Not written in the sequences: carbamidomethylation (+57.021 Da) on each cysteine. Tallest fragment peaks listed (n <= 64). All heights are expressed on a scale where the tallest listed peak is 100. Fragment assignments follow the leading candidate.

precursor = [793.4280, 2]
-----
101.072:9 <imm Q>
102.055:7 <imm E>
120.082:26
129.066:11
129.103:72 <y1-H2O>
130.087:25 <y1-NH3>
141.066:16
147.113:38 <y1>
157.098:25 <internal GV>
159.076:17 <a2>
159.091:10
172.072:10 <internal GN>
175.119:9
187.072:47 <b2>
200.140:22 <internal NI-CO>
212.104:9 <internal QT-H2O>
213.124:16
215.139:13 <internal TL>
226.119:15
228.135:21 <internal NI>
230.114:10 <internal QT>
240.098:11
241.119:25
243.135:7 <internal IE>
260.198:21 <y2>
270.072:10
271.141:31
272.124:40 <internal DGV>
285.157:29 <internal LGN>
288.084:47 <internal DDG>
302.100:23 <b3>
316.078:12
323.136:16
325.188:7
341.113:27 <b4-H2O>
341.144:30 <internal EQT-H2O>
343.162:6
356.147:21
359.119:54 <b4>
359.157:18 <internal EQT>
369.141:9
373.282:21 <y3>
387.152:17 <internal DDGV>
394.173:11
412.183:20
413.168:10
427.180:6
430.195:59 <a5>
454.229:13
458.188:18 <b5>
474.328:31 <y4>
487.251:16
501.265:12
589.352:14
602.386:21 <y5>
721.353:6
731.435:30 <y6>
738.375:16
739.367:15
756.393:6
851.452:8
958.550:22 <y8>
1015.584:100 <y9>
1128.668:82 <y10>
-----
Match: ADDGVLGNIEQTLLK
Assignment confidence: 99%
Molecular formula: C68H116N18O25
Matched intensity: 72%
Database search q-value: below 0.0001
Protein: Uncharacterized protein (FUT82_15435, A0A0B7GUU1)
Precursor neutral mass: 1584.841 Da
Order not fixed by the main ion series: A1-D2, N8-I9

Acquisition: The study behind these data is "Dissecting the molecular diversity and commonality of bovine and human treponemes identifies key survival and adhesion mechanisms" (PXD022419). Recorded for this sample: material: cell pellet. Digestion of the proteins employed trypsin. The spectra were recorded on Q Exactive.